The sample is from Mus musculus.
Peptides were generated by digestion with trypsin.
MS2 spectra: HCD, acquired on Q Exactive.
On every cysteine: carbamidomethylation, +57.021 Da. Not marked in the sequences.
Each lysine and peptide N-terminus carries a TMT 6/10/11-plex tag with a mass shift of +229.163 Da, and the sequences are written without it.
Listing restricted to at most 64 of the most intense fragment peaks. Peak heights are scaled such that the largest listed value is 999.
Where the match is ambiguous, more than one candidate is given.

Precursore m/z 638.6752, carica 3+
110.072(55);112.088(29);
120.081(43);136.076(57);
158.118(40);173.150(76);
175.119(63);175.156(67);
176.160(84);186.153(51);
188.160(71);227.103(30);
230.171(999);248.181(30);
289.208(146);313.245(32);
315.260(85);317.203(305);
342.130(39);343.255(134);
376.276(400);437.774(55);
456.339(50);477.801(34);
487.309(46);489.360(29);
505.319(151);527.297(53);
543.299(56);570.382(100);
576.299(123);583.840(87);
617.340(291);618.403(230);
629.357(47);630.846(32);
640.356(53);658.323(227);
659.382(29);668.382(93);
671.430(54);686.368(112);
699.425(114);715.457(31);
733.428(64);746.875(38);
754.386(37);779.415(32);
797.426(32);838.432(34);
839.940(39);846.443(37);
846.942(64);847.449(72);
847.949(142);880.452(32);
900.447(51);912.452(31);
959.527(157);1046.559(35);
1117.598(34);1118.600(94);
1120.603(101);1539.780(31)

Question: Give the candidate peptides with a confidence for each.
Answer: ILNEM[Oxidation]RDQ[Deamidated]YEK, 0.99

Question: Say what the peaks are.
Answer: 230.171 cleaved tag, 376.276 y_1, 617.340 prec-CH4SO^3, 505.319 y_2, 343.255 b_1, 699.425 b_4, 570.382 b_3, 668.382 y_3, 315.260 a_1, 136.076 imm Y, 671.430 a_4, 456.339 b_2, 487.309 y_2-H2O, 1117.598 b_7, 779.415 y_4-H2O, 797.426 y_4, 912.452 y_5, 112.088 imm R-NH3

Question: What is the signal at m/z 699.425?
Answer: At m/z 699.425: b_4, corresponding to the first 4 residues (ILNE), charge 1+.

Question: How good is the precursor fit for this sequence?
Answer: The computed m/z is 638.6729; the error is therefore +3.5 ppm.

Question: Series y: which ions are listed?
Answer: y1, y2, y3, y4 and y5.